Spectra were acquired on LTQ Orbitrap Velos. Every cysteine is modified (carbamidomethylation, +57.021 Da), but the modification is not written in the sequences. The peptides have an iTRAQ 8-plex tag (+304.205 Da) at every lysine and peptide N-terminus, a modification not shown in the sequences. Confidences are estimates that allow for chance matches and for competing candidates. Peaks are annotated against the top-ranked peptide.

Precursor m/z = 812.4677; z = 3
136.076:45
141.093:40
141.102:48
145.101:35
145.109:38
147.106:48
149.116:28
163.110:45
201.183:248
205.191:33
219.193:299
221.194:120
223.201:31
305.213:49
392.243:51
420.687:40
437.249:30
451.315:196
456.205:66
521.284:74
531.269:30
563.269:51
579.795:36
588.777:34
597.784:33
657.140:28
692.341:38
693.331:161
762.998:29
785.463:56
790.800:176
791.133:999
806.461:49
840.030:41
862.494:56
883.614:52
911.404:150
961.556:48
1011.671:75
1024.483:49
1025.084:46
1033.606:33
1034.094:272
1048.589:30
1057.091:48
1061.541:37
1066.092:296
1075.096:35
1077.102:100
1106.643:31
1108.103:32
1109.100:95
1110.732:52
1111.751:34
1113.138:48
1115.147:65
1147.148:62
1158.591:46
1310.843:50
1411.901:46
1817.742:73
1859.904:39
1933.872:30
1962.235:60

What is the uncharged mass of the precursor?
Take the m/z, subtract 1.00728, multiply what remains by 3, and you get 2434.381 Da.

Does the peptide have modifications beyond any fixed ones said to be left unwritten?
Yes, the following: oxidation on M5.

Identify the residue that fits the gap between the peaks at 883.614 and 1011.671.
The gap comes to 128.057. The residue that fits is glutamine (Q), residue mass 128.059.

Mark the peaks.
451.32 → y1
883.61 → y2
1011.67 → y3
1110.73 → y4
1310.84 → y6
1411.90 → y7
763.00 → y8^2
392.24 → b1
521.28 → b2
693.33 → b4
911.40 → b6
1024.48 → b7
1061.54 → b8-CH4SO
791.13 → parent-CH4SO^3
806.46 → parent-H2O^3
305.21 → tag ion
1111.75 → y4 13C

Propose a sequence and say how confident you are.
1. SEGDM[+15.9949]ALTSLVQKK [99%]

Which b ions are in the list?
b1, b2, b4, b6 and b7.

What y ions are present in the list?
y1, y2, y3, y4, y6, y7 and y8.